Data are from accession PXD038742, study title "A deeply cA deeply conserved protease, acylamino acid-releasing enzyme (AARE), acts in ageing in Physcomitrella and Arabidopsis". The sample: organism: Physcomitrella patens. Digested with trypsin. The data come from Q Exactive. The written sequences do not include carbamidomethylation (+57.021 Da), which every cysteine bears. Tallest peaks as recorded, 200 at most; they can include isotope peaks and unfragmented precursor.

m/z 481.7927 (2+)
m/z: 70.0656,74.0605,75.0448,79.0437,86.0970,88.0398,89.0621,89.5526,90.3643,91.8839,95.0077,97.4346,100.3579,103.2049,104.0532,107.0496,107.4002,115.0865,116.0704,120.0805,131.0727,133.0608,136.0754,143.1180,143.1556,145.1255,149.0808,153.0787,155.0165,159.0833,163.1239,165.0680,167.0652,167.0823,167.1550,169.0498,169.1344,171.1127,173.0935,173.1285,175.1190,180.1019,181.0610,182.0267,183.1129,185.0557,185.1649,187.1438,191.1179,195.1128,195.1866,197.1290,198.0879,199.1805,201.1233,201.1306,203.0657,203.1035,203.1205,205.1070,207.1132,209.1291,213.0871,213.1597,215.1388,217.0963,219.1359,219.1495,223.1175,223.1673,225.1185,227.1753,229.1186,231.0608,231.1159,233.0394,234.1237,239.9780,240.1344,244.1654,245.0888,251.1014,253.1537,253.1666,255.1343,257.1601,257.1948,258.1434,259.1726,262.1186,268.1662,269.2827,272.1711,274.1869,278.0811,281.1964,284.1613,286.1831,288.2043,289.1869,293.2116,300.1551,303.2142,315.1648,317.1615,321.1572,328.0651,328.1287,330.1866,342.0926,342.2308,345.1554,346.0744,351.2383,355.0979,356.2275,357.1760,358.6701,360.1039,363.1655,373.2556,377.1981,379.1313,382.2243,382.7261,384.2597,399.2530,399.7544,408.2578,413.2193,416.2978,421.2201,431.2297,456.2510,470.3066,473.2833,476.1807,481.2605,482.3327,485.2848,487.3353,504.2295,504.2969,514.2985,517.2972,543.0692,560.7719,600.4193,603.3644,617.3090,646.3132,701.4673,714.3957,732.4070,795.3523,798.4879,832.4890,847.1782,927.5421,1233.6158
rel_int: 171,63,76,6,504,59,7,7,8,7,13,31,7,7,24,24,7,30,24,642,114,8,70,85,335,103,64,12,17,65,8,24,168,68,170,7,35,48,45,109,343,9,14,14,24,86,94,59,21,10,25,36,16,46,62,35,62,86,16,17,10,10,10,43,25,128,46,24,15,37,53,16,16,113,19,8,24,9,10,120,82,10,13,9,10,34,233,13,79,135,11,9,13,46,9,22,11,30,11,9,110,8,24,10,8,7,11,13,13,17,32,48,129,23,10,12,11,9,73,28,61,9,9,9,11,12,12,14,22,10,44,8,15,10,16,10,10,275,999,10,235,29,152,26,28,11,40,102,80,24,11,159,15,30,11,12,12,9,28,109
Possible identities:
  FNTLAIKR (prob. 0.99)
Monoisotopic mass: 961.5709 Da
Backbone bonds with an ion: 7 of 7
Precursor neutral mass: 961.571 Da
Residues the ladder does not order: none
Fragment assignments: immonium T (74.0605) | immonium L/I (86.0970) | immonium F (120.0805) | y1 (175.1190) | a2 (234.1237) | b2-NH3 (245.0888) | b2 (262.1186) | y2 (303.2142) | y6-H2O^2 (342.2308) | b3-H2O (345.1554) | y6^2 (351.2383) | b3 (363.1655) | y7-H2O^2 (399.2530) | y7^2 (408.2578) | y3 (416.2978) | y4-NH3 (470.3066) | prec-NH3^2 (473.2833) | y4 (487.3353) | y5 (600.4193) | y6 (701.4673) | y7-NH3 (798.4879)